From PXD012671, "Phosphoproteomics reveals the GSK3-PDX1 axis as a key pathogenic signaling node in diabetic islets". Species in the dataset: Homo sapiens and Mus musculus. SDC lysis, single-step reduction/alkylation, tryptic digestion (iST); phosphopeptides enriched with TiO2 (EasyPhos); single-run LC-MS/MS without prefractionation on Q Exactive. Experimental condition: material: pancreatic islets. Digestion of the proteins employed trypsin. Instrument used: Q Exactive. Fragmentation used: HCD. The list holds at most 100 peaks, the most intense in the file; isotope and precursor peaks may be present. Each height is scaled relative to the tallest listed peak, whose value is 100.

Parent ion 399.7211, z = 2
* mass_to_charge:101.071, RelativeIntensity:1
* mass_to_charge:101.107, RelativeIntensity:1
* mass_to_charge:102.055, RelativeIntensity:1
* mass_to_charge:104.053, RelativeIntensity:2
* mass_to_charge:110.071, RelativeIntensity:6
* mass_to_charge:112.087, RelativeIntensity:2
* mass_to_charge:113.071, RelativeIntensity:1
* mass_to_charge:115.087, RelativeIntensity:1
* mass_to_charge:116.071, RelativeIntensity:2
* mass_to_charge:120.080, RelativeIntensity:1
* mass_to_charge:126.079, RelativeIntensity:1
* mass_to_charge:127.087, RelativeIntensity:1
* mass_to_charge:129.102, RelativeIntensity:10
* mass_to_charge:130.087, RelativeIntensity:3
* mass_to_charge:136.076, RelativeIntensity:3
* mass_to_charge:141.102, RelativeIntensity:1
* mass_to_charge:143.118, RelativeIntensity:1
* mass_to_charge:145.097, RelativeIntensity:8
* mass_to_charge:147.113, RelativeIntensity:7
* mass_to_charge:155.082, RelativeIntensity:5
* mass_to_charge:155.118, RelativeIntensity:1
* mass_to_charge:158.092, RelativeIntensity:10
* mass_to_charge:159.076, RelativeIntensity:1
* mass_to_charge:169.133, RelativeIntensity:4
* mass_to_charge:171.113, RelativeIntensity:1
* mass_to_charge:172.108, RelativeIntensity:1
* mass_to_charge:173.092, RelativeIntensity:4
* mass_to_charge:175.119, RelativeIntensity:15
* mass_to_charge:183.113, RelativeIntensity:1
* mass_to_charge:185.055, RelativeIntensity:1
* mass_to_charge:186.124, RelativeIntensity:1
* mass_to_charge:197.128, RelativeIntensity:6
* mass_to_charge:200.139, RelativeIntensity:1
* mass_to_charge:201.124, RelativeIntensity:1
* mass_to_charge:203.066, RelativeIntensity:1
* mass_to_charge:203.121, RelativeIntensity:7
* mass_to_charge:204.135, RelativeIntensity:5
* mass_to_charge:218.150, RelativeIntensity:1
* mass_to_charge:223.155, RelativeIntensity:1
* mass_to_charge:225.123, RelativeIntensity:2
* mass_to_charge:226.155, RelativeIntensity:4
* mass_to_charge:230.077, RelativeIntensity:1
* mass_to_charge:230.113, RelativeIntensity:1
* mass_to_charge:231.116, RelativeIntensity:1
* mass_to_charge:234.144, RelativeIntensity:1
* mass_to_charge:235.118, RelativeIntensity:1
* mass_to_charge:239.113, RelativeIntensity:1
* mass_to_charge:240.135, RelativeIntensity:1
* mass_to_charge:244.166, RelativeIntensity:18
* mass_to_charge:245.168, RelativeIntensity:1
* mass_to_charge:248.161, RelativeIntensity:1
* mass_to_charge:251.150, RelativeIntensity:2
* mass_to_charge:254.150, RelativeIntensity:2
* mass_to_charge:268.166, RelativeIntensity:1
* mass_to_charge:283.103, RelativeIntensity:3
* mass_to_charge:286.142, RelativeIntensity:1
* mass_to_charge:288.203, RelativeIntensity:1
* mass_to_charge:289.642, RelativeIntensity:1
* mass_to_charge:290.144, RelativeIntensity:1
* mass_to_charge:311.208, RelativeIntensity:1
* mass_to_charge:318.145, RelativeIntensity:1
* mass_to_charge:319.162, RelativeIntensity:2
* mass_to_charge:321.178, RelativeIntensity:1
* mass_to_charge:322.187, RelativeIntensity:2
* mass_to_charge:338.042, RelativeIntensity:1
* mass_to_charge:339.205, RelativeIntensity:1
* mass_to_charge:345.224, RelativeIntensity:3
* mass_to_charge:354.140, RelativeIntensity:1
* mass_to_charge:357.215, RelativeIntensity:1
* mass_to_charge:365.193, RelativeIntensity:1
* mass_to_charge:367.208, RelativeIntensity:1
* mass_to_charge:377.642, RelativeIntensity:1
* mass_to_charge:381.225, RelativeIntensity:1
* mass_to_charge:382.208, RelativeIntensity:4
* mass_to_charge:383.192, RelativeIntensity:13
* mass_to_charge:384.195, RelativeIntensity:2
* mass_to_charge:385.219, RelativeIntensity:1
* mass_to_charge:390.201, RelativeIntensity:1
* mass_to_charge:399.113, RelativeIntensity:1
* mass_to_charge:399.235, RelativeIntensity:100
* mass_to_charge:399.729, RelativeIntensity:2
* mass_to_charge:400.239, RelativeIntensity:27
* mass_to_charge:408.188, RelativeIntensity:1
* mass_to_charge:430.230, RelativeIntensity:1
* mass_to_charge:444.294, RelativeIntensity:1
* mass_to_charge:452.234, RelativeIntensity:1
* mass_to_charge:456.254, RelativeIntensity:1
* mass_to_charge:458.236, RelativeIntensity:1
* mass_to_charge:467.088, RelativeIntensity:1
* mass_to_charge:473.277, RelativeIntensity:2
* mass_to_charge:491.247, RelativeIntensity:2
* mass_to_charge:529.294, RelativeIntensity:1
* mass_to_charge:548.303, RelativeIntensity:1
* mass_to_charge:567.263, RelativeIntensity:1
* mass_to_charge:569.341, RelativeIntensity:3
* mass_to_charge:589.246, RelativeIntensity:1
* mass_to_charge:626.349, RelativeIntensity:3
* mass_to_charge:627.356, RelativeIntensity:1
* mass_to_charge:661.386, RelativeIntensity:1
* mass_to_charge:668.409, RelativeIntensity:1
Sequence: TAPVADPK (prob. 0.99)
Monoisotopic mass: 797.4283 Da | Mass error: -0.8 ppm | Matched intensity: 24% | Bond coverage: 5 of 7
Peak annotations: imm(K) = 101.11, y1-H2O+ = 129.10, y1-NH3+ = 130.09, a2+ = 145.10, y1+ = 147.11, b2-H2O+ = 155.08, b2+ = 173.09, y2-H2O+ = 226.16, y2+ = 244.17, y2+ isotope = 245.17, internal APV = 268.17, internal VAD = 286.14, internal APVA = 339.21, internal PVAD = 383.19, internal PVAD isotope = 384.20, y4+ = 430.23, y5+ = 529.29, y6+ = 626.35, y6+ isotope = 627.36